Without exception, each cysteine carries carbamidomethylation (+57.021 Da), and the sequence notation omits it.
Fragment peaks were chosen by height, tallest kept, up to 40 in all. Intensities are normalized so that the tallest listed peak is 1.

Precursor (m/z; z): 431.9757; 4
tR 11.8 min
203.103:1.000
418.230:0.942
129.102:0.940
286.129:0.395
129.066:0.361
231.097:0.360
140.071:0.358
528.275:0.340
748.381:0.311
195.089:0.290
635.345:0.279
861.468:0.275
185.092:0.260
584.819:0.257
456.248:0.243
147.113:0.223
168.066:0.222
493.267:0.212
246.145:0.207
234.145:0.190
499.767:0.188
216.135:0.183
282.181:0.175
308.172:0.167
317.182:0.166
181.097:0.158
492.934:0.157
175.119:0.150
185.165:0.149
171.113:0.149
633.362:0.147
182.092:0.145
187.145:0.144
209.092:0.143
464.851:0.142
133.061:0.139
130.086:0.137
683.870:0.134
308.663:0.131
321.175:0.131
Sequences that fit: {"TEQPTLGHLDSKPSSK": "99%"}
Mods: none; Calculated mass: 1723.8741 Da; Precursor error: -0.2 ppm; Intensity explained: 68%; Cleavages seen: 13 of 15; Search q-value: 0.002; Measured neutral mass: 1723.874 Da; Specificity: one end was not made by the enzyme
Assignments: a2 at 203.103 | y4 at 418.230 | y1-H2O at 129.102 | b2 at 231.097 | y10 2+ at 528.275 | y7 at 748.381 | internal GH at 195.089 | y12 2+ at 635.345 | y8 at 861.468 | internal PS at 185.092 | y11 2+ at 584.819 | y13 3+ at 456.248 | y1 at 147.113 | y2 at 234.145 | y9 2+ at 499.767 | y2-H2O at 216.135 | internal LGH at 308.172 | y6 2+ at 317.182 | internal LG at 171.113 | y6 at 633.362 | y1-NH3 at 130.086 | y13 2+ at 683.870 | y3 at 321.175

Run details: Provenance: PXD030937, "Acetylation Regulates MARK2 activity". Sample from Homo sapiens. Protein cleavage by trypsin. The mass spectrometer used was Q Exactive HF, with HCD as the fragmentation method.